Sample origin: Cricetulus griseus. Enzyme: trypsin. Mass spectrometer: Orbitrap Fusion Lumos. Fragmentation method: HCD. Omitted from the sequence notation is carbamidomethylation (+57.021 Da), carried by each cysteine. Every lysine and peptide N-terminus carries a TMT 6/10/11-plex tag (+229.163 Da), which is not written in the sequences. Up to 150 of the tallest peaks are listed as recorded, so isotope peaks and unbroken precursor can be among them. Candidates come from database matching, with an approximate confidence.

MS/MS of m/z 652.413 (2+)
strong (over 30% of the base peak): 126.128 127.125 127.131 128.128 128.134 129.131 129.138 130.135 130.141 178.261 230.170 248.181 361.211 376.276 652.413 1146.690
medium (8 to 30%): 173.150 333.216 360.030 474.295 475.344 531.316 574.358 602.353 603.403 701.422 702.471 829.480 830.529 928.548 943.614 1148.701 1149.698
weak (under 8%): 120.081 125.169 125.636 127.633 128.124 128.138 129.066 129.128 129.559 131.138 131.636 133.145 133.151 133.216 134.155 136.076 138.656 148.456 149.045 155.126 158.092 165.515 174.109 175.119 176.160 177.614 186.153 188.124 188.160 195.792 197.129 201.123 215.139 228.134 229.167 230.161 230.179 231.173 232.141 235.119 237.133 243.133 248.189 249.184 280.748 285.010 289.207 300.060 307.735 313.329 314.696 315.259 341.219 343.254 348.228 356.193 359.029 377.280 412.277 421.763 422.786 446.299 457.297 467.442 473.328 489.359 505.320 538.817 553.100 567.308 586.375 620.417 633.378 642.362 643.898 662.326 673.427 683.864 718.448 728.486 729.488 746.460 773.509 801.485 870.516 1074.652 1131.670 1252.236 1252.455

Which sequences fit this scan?
MLGAVQVK (prob. 0.99)

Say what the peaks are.
126.128 -> reporter ion, 127.125 -> reporter ion, 127.131 -> reporter ion, 128.124 -> reporter ion, 128.128 -> reporter ion, 128.134 -> reporter ion, 128.138 -> reporter ion, 129.128 -> reporter ion, 129.131 -> reporter ion, 129.138 -> reporter ion, 130.135 -> reporter ion, 130.141 -> reporter ion, 131.138 -> reporter ion, 228.134 -> internal GAV, 230.170 -> intact tag, 231.173 -> intact tag+i, 333.216 -> a1, 341.219 -> internal LGAV, 356.193 -> internal GAVQ, 361.211 -> b1, 376.276 -> y1, 377.280 -> y1+i, 446.299 -> a2, 474.295 -> b2, 475.344 -> y2, 531.316 -> b3, 574.358 -> a4, 586.375 -> y3-NH3, 602.353 -> b4, 603.403 -> y3, 643.898 -> p-NH3^2, 652.413 -> p^2, 673.427 -> a5, 701.422 -> b5, 702.471 -> y4, 773.509 -> y5, 801.485 -> a6, 829.480 -> b6, 830.529 -> y6, 928.548 -> b7, 943.614 -> y7

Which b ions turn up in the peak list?
b1, b2, b3, b4, b5, b6 and b7.

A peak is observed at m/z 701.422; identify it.
The signal at m/z 701.422 is annotated b5: the first 5 residues (MLGAV), charge 1+.

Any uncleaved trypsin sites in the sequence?
None were missed.